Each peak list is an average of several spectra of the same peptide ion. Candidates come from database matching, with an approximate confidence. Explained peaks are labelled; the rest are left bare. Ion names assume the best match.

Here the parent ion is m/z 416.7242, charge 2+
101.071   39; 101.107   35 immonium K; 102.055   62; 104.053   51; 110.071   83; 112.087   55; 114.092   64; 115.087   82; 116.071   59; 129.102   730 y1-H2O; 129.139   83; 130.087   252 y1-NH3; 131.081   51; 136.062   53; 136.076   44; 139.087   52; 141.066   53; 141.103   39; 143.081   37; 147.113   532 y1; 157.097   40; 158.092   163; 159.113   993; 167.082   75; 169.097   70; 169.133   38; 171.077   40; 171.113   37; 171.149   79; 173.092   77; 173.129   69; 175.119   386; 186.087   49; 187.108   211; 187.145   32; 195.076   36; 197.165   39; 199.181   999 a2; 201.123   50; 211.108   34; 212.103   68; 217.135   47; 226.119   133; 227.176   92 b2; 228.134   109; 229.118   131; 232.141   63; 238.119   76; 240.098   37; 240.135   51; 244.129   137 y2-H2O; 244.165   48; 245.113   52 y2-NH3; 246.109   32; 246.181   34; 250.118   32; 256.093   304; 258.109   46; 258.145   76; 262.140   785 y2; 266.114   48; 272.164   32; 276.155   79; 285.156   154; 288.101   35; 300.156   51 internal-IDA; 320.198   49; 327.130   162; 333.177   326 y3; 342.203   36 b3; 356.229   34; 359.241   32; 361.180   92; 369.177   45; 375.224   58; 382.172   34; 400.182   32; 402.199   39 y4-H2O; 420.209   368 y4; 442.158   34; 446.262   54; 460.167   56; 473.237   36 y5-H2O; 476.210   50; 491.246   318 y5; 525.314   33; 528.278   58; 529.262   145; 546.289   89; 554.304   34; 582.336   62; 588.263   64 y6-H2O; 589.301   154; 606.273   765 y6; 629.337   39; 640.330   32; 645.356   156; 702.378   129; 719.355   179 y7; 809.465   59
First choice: LIDASADK (firm, 99%)
Mods: none
Formula: C35H61N9O14
From protein: Aerotaxis receptor (aer, P50466)
Protein positions: 410-417
Organism: Escherichia coli
Order not shown by the fragments: none

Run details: The biological source of the sample is Escherichia coli. These are HCD spectra.